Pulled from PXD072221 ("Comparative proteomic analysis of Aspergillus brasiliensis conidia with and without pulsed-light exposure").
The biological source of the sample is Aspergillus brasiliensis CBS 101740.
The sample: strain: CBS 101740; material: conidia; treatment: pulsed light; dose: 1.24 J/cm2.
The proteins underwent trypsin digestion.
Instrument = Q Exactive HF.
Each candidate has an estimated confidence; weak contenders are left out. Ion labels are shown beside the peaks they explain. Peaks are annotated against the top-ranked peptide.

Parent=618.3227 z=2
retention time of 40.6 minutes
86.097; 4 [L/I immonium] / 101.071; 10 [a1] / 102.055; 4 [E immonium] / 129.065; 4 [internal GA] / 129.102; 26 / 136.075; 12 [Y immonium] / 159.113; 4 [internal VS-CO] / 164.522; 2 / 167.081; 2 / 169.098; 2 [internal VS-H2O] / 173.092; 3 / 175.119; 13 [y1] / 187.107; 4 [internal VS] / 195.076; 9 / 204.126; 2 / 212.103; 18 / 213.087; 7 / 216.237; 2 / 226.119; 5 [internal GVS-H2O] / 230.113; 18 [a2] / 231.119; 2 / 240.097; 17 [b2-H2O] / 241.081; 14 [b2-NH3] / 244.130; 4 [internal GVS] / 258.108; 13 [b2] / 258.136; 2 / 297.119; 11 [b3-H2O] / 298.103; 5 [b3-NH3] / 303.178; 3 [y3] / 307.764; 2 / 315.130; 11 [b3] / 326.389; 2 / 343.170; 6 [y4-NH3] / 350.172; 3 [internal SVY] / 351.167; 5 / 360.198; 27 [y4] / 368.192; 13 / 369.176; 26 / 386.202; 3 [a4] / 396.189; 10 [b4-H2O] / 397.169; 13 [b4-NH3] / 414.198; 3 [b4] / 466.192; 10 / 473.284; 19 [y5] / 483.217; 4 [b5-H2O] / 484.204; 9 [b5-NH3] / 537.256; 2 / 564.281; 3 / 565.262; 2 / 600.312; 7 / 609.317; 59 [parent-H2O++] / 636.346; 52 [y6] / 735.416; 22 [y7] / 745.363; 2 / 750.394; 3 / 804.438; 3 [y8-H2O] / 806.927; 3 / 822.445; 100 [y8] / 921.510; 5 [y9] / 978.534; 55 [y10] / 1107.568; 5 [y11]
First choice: QEGVSVYLGGAR
Estimated confidence: secure, 99%
Modifications: none; Molecular formula: C53H86N16O18; Calculated mass: 1234.6306 Da; Explained intensity: 78%; Backbone bonds with an ion: 10 of 11; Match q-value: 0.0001; Source protein: aldehyde dehydrogenase (NAD(+)) (ASPBRDRAFT_33923, A0A1L9U790); Protein positions: 355-366; Measured neutral mass: 1234.631 Da